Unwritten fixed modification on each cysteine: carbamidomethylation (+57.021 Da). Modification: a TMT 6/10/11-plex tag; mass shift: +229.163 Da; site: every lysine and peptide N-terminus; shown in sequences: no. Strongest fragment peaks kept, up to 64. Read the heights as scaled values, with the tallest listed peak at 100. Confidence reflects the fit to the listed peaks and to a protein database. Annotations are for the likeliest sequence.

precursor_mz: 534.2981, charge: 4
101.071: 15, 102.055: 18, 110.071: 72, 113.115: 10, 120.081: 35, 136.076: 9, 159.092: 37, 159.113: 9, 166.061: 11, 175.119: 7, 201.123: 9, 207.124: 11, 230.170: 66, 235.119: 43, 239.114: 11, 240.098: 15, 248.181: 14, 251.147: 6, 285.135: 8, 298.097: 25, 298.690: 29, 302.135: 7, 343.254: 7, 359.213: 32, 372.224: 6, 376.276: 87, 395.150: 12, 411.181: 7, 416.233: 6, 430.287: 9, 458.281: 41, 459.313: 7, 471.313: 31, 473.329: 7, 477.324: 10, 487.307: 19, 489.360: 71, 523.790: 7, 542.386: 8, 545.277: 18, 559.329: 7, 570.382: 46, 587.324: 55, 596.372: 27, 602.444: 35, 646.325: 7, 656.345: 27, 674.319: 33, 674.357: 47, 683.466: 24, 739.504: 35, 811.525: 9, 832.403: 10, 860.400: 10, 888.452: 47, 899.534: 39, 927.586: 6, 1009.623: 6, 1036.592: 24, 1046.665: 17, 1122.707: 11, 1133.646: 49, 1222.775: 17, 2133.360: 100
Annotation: 376.276 -> y_1, 489.360 -> y_2, 602.444 -> y_3, 739.504 -> y_4, 899.534 -> y_5, 1036.592 -> y_6, 1133.646 -> y_7, 359.213 -> b_1, 458.281 -> b_2, 587.324 -> b_3, 674.357 -> b_4, 888.452 -> b_6, 656.345 -> b_4-H2O, 430.287 -> a_2, 559.329 -> a_3, 207.124 -> int PH-CO, 235.119 -> int PH, 298.097 -> int HC, 302.135 -> int SVD, 395.150 -> int PHC, 411.181 -> int CHL, 102.055 -> immonium E, 110.071 -> immonium H, 230.170 -> tag ion
First choice: EVESVDLPHCHLIK 99%
Mods: only the fixed ones
Precursor mass error: -1.2 ppm
Matched intensity: 56%
Cleavages seen: 12 of 13
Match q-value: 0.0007
Source protein: Serum paraoxonase/arylesterase 2 (PON2, Q15165)
Species: Homo sapiens

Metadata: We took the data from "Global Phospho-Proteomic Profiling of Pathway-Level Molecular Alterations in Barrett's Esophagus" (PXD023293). The sample originates from Homo sapiens. Sample details: material: esophageal biopsy; multiplexed: Barrett's esophagus, paired adjacent normal and non-Barrett's control biopsies. Cleaved with trypsin. Instrument of acquisition: Q Exactive HF-X. These are deconvoluted peaks, so an ion of higher charge, the precursor included, can appear at its 1+ m/z.